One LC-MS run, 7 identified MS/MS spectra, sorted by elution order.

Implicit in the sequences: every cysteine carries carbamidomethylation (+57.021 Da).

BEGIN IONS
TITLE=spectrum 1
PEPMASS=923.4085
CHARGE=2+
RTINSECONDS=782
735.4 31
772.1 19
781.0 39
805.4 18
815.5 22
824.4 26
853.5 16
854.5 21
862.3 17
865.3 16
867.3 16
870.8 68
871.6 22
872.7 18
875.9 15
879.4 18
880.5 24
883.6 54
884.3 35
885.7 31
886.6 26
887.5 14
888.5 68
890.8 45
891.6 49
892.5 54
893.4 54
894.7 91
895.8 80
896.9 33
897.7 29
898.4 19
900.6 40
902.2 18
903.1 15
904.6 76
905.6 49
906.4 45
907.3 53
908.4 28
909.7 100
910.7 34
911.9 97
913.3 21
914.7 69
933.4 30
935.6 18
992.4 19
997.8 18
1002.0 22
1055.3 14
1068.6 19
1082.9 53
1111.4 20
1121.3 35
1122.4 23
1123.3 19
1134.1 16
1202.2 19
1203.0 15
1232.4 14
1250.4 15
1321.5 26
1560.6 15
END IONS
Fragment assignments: 735.4 = y7, 781.0 = y16(2+), 824.4 = y17(2+), 854.5 = b9, 914.7 = parent-18(2+), 992.4 = y10, 1111.4 = b12, 1121.3 = y11, 1122.4 = y11 13C, 1250.4 = y12, 1321.5 = y13, 1560.6 = y16
Peptide call: TPSPAAAEEAGESENKGNS [99%]
Precursor error: +0.0 ppm
Source protein: Symplekin (SYMPK, A0A9L0R7X6)
Location: 1281-1299
Taxon: Equus caballus
Measured neutral mass: 1844.802 Da

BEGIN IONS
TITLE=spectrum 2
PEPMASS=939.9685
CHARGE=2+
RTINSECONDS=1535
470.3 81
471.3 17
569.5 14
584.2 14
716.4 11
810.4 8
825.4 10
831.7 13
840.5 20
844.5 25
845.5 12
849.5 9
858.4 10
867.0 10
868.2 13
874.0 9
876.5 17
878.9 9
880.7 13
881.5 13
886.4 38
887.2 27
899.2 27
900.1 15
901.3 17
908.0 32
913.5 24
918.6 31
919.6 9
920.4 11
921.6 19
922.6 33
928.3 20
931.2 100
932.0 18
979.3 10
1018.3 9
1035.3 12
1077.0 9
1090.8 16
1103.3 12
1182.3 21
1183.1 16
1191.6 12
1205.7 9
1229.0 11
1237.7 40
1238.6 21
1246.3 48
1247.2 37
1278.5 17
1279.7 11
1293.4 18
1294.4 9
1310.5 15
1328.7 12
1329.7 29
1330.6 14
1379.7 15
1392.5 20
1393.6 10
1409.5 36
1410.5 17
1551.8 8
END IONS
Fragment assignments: 470.3 = y4, 471.3 = y4 13C, 569.5 = y5, 584.2 = b6-17, 716.4 = y6, 840.5 = y15(2+), 844.5 = y7, 845.5 = y7 13C, 931.2 = parent-18(2+), 1035.3 = b10, 1090.8 = y9, 1191.6 = y10, 1278.5 = y11, 1279.7 = y11 13C, 1293.4 = b12-17, 1294.4 = b12-17 13C, 1310.5 = b12, 1379.7 = y12, 1409.5 = b13, 1410.5 = b13 13C, 1551.8 = y14
Peptide call: QAQGDTSTM(ox)VQM(ox)VPLLK [99%]
Precursor error: -0.1 ppm
Source protein: Cholesterol side-chain cleavage enzyme, mitochondrial (CYP11A1, O46515)
Location: 361-377
Taxon: Equus caballus
Measured neutral mass: 1877.922 Da

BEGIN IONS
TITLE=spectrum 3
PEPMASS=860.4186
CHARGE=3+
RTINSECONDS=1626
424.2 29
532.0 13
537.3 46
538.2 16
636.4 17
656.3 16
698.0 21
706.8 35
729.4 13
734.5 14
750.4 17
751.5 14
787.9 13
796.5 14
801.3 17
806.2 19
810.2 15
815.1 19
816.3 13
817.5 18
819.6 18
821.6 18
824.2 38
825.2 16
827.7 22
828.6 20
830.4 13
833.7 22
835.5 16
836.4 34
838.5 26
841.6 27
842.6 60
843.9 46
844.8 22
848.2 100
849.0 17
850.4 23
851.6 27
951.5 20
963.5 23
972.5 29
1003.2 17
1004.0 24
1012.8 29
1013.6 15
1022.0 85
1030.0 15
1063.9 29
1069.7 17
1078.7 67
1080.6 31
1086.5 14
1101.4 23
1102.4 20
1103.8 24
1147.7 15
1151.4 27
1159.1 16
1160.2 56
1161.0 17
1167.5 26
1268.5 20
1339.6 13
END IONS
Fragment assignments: 424.2 = y3, 537.3 = y4, 538.2 = y4 13C, 636.4 = y5, 656.3 = b12(2+), 698.0 = b13-18(2+), 706.8 = b13(2+), 750.4 = b14(2+) or y13(2+), 815.1 = b15(2+), 836.4 = y7, 951.5 = y8, 972.5 = b18(2+), 1022.0 = b19(2+), 1069.7 = b20-18(2+), 1078.7 = b20(2+), 1080.6 = y9 or b10, 1147.7 = y21(2+), 1160.2 = b21(2+), 1167.5 = y10, 1268.5 = y11
Peptide call: ERPAPSLNNTCATSEDSLVLYNK [99%]
Precursor error: +0.2 ppm
Measured neutral mass: 2578.234 Da

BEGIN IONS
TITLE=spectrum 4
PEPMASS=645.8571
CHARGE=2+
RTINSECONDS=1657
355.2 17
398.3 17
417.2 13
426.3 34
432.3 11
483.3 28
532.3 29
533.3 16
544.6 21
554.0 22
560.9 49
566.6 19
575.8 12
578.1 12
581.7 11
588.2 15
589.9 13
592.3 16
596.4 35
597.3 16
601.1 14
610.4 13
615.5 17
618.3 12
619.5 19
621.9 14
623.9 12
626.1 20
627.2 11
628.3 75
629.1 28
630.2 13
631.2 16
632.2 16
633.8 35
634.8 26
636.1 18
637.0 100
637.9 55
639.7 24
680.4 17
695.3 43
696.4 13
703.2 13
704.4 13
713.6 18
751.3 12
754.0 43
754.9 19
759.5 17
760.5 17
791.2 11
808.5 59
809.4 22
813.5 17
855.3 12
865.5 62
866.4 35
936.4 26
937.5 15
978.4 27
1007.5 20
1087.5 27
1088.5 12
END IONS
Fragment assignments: 355.2 = b4, 398.3 = a5, 417.2 = y4, 426.3 = b5, 483.3 = b6, 532.3 = y5, 560.9 = y11(2+), 596.4 = b7, 597.3 = b7 13C, 610.4 = y12(2+), 637.0 = parent-18(2+), 695.3 = y6, 696.4 = y6 13C, 759.5 = b8, 808.5 = y7, 809.4 = y7 13C, 865.5 = y8, 866.4 = y8 13C, 936.4 = y9, 937.5 = y9 13C, 1007.5 = y10, 1087.5 = b11, 1088.5 = b11 13C
Peptide call: AVLAAGLYDNVGK [99%]
Precursor error: +1.3 ppm
Measured neutral mass: 1289.700 Da

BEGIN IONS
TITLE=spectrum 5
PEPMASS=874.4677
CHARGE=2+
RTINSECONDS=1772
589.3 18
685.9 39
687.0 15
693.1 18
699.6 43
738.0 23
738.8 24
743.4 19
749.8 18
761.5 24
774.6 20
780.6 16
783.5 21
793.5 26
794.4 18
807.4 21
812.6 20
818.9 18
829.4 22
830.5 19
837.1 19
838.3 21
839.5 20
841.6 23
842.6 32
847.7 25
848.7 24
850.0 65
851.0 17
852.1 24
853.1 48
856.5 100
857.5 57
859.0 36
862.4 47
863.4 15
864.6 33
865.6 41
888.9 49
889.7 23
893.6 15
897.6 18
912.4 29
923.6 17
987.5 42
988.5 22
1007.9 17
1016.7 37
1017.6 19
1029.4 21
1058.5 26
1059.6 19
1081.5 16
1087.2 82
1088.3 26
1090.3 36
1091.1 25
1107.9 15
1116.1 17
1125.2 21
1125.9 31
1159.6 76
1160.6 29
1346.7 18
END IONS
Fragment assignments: 589.3 = b5, 743.4 = b7-18 or y7-17, 761.5 = b7, 774.6 = y14(2+), 865.6 = parent-18(2+), 987.5 = y9, 1058.5 = y10, 1059.6 = y10 13C, 1159.6 = y11, 1160.6 = y11 13C
Peptide call: LSM(ox)QITALNENLGTVK [90%]
Precursor error: +1.3 ppm
Measured neutral mass: 1746.921 Da

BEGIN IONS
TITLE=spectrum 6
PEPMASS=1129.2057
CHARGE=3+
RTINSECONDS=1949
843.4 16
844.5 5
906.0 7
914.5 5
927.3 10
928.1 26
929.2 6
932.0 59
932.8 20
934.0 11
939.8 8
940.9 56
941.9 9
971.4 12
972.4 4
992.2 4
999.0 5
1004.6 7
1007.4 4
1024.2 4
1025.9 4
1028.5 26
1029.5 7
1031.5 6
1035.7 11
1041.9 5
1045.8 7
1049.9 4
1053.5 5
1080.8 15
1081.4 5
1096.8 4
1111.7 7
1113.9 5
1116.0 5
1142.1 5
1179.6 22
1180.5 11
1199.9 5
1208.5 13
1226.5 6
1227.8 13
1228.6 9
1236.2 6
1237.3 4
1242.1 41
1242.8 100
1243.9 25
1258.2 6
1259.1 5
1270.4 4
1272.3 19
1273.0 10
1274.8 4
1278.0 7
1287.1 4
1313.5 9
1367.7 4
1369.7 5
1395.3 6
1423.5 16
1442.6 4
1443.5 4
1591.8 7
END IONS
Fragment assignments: 843.4 = y8, 844.5 = y8 13C, 914.5 = y9, 928.1 = y19(2+), 971.4 = y10, 1028.5 = y11, 1029.5 = y11 13C, 1080.8 = b20(2+) or b32(3+), 1142.1 = y23(2+), 1179.6 = b22(2+), 1208.5 = b23(2+) or y13-18, 1226.5 = y13, 1227.8 = b24-18(2+) or y25(2+), 1272.3 = b25(2+), 1313.5 = y27(2+), 1423.5 = y29(2+), 1442.6 = y15, 1443.5 = y15 13C, 1591.8 = b31(2+)
Peptide call: YTYLGYAVTAGHFSHTSSTDVVGGAPQDEGIGK [90%]
Precursor error: +1.6 ppm
Source protein: Integrin alpha-9 (ITGA9, A0A9L0R4R6)
Location: 244-276
Taxon: Equus caballus
Measured neutral mass: 3384.595 Da

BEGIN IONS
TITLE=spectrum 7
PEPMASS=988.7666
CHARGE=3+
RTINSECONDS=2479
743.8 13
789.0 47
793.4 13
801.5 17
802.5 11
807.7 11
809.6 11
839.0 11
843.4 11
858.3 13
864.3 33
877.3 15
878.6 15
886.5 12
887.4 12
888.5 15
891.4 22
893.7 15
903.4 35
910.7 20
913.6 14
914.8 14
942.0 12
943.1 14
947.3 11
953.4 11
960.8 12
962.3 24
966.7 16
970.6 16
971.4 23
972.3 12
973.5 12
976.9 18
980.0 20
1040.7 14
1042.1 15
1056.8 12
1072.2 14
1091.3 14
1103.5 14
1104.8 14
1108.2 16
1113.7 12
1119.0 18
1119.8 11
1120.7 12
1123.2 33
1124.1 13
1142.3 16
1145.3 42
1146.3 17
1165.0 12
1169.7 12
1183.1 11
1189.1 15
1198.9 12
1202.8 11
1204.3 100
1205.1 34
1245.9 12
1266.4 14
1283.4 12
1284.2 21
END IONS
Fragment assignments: 809.6 = y14(2+), 886.5 = y7, 973.5 = y8, 1142.3 = b21(2+), 1145.3 = y20(2+) or b10, 1202.8 = y21(2+)
Peptide call: KADM(ox)VNEDLLSDGTNENESGFWDSFK [90%]
Precursor error: +0.4 ppm
Source protein: UDP-glucose ceramide glucosyltransferase-like 1 (UGGT1, A0A3Q2GVI2)
Location: 1249-1274
Taxon: Equus caballus
Measured neutral mass: 2963.278 Da

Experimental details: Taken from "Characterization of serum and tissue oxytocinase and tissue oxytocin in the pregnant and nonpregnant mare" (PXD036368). The sample is from Equus caballus. The peptides result from digestion with trypsin. The spectra were recorded on Orbitrap Fusion. Fragment m/z values are accurate only to about 0.5.